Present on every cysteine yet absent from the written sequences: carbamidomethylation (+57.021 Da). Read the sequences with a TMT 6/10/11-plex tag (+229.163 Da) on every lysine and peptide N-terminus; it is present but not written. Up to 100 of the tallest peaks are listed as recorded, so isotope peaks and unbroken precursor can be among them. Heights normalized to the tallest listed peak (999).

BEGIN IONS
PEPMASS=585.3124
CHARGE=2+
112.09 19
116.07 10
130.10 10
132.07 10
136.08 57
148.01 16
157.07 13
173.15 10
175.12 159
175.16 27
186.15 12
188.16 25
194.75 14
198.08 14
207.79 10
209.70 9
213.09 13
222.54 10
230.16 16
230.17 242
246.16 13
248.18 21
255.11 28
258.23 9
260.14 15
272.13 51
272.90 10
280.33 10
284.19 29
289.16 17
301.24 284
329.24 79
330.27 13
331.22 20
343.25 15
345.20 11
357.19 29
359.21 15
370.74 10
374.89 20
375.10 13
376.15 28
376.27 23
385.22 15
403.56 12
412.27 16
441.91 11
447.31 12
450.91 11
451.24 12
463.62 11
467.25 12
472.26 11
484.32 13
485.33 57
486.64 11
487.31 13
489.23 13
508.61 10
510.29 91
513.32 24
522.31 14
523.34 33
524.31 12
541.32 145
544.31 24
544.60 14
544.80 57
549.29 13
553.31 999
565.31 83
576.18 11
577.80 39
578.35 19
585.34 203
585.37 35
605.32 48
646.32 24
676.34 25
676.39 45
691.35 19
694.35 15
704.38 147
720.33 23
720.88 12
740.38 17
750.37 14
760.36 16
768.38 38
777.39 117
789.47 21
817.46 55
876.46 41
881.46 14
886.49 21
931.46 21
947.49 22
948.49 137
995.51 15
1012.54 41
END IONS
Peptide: VM(+15.99)EYINR
Confidence in the match: 99%
Other possibilities: none found
Mods: oxidation on M2 | Formula: C48[13C]4H85N12[15N]O15S | Precursor mass error: -0.9 ppm | Explained intensity: 60% | Bonds covered: 6 of 6 | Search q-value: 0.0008 | Residues whose order the peaks leave open: none
Ions assigned:
- 553.31: precursor-CH4SO^2
- 301.24: a1
- 230.17: tag ion
- 175.12: y1
- 704.38: b4-CH4SO
- 541.32: b3-CH4SO
- 777.39: y6-CH4SO
- 565.31: y4
- 329.24: b1
- 136.08: imm. Y
- 817.46: b5-CH4SO
- 272.13: y2-NH3
- 605.32: b3
- 768.38: b4
- 676.34: y5-H2O
- 112.09: imm. R-NH3
- 289.16: y2
- 740.38: a4
- 412.27: b2-CH4SO
- 694.35: y5
- 385.22: y3-NH3
- 995.51: b6
- 750.37: b4-H2O
- 881.46: b5

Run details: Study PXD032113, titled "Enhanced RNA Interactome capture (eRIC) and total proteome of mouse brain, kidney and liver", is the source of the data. Organism of origin: Mus musculus. The enzyme used for digestion was trypsin. Note that the instrument was Orbitrap Fusion Lumos.